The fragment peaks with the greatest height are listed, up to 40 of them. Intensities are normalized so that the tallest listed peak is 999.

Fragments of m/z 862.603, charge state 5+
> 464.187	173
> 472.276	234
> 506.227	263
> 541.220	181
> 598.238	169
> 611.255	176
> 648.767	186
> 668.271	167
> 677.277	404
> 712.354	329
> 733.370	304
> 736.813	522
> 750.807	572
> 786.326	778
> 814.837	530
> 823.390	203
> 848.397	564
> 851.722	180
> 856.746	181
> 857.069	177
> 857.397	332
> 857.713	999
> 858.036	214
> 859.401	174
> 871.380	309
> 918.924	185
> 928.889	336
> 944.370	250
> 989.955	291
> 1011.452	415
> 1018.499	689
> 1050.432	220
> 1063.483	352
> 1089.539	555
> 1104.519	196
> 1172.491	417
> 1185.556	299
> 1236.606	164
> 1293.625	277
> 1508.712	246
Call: NGLHRPVSTDFAQYNSYGDVSGGVRDYQTLPDGHMPAMR
Posterior probability: 0.60
Observed mass: 4307.979 Da
Assigned peaks: 1011.452 (y9), 712.354 (b13²⁺), 506.227 (y9²⁺)

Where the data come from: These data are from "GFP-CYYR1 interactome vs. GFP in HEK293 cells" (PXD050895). Organism: Homo sapiens. Recorded for this sample: strain: HEK293; material: cell lysate; extract: GFP-Trap affinity pull-down. Digestion of the proteins employed trypsin. The instrument was Q Exactive HF-X, and the fragmentation method was HCD.